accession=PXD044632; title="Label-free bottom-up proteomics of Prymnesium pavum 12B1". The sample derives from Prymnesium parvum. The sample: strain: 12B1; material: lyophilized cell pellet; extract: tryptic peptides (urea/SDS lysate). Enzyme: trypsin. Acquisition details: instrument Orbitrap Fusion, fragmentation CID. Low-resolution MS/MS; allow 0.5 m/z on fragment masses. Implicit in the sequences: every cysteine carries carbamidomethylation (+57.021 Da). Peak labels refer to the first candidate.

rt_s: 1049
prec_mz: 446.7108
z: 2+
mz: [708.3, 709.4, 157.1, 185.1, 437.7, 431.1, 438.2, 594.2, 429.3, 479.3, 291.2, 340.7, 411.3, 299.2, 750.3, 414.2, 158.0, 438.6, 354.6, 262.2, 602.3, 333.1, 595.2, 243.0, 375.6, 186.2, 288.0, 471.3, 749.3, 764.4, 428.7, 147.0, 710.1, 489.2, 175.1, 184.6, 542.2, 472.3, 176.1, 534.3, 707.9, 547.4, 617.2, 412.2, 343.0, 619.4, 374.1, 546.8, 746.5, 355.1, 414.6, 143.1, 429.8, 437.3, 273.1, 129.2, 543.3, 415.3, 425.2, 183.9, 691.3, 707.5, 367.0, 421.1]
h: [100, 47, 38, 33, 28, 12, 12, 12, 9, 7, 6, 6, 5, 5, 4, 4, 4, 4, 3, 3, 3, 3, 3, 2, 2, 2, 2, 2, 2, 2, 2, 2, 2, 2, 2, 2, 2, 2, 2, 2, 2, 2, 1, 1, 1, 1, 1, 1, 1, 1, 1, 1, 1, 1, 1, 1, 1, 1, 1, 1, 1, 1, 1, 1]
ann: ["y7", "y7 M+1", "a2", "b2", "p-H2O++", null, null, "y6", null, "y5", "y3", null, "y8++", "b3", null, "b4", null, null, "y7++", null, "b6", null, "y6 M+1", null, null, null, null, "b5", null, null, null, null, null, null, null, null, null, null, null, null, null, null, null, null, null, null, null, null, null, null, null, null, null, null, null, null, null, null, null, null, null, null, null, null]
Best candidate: AINDGMGSK
Confidence: 99%
PTMs: none; Error: -5.6 ppm; Bond coverage: 6 of 8; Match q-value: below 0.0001; Source protein: Uncharacterized protein (AB1Y20_003908, A0AB34J558); Location: 561-569; Species: Prymnesium parvum; Precursor neutral mass: 891.407 Da; Order not shown by the fragments: G7-K9